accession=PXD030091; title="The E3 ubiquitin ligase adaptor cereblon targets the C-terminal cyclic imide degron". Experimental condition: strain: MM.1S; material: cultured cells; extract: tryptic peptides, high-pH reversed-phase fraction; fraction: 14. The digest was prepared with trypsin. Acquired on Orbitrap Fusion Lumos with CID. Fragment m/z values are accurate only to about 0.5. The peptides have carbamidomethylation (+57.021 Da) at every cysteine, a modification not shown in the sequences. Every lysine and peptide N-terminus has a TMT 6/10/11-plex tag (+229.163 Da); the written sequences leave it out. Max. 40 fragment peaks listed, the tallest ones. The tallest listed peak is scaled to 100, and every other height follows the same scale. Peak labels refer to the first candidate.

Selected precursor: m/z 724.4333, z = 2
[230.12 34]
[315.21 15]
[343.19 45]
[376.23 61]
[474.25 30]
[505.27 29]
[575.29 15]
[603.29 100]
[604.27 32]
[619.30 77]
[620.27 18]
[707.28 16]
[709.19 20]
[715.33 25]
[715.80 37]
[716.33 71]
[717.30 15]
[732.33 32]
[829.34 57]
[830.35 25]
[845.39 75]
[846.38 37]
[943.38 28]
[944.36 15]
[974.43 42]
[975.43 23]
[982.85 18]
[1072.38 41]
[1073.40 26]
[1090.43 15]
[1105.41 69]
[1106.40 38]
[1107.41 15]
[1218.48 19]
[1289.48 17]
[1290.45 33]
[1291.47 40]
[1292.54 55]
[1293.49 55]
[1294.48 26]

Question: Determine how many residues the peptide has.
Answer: Length: 8 residues.

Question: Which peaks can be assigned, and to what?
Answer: b3 (603.29), y3 (619.30), y5 (845.39), b4 (716.33), y7 (1105.41), y1 (376.23), b5 (829.34), b1 (343.19), y6 (974.43), b7 (1072.38), y7 iso1 (1106.40), y5 iso1 (846.38), precursor-H2O++ (715.80), b3 iso1 (604.27), y4 (732.33), b2 (474.25), y2 (505.27), b6 (943.38), b7 iso1 (1073.40), b5 iso1 (830.35), y6 iso1 (975.43), y3 iso1 (620.27), a3 (575.29), b4 iso1 (717.30), a1 (315.21), b6 iso1 (944.36)

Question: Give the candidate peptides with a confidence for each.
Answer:
#1 LMELLNEK (99%)

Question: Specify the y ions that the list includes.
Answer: y1, y2, y3, y4, y5, y6 and y7.

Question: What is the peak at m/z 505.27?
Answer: m/z 505.27 represents y2, namely the last 2 residues (EK), charge 1+.

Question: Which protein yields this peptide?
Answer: DEP domain-containing mTOR-interacting protein (DEPTOR, Q8TB45, Homo sapiens), residues 227 to 234.

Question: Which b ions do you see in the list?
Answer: b1, b2, b3, b4, b5, b6 and b7.